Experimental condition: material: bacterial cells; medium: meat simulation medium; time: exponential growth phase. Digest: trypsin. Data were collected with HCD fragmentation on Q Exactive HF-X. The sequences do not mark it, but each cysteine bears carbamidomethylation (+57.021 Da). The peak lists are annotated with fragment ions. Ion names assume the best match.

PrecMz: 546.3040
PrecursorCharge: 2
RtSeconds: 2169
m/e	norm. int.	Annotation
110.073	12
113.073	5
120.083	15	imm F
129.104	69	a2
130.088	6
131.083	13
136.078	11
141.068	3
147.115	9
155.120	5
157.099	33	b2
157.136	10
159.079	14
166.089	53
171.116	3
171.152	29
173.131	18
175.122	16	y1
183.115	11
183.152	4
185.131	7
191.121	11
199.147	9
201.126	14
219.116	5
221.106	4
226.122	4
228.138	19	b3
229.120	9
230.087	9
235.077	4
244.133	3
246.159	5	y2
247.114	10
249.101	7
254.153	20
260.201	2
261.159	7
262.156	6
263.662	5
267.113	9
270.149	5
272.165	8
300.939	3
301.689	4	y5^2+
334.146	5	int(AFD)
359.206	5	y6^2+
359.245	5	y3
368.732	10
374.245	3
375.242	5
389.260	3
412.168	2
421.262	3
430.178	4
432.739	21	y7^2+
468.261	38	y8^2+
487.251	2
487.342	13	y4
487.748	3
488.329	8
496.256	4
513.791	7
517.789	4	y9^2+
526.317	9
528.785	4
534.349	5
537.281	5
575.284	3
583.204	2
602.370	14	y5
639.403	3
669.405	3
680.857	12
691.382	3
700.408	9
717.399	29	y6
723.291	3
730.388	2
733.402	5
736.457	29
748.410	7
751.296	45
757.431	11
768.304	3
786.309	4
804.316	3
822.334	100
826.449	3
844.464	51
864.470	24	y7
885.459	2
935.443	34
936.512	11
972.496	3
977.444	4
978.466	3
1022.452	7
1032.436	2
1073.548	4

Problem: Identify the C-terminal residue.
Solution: The residue is arginine (R).

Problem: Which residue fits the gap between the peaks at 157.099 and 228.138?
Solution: The spacing comes out at 71.039. That corresponds to alanine (A), residue mass 71.037.

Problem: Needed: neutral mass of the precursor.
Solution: Multiplying (m/z − 1.00728) by 2 gives a neutral mass of 1090.593 Da.

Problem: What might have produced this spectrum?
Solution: {"GVAFDDKIAR": "almost certain"}

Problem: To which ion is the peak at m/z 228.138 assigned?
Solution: That peak, m/z 228.138, is b3: the first 3 residues (GVA), charge 1+.

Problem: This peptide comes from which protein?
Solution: Aspartokinase (CNY62_02760, A0A1D2LTU5, Brochothrix thermosphacta), residues 254 to 263; number of other genes with the same peptide: 1.

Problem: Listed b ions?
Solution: b2 and b3.